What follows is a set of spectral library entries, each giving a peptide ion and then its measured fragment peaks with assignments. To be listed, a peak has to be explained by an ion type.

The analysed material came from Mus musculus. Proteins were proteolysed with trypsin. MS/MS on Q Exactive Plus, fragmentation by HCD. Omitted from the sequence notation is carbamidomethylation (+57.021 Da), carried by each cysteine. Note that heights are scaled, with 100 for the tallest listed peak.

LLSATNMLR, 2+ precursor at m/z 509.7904
74.060 <3.1> "Imm-T" | 86.097 <100.0> "Imm-L/I" | 104.053 <1.5> "Imm-M"
131.081 <2.5> "internal SA-CO" | 158.092 <1.3> "y1-NH3" | 159.076 <1.7> "internal SA"
173.128 <1.6> "internal LS-CO" | 175.118 <9.7> "y1" | 183.112 <1.9> "internal LS-H2O"
199.180 <57.8> "a2" | 201.123 <12.3> "internal LS" | 227.175 <14.1> "b2"
288.203 <3.4> "y2" | 296.196 <2.0> "b3-H2O" | 314.206 <1.9> "b3"
387.698 <3.2> "y7-H2O++" | 419.245 <1.8> "y3" | 444.241 <1.4> "y8-H2O++"
516.258 <1.2> "y4-NH3" | 533.284 <4.4> "y4" | 634.331 <11.5> "y5"
705.368 <10.9> "y6" | 775.376 <3.1> "y7-NH3" | 792.400 <81.8> "y7"
887.475 <2.0> "y8-H2O" | 905.482 <7.7> "y8"
Reliability: 0.99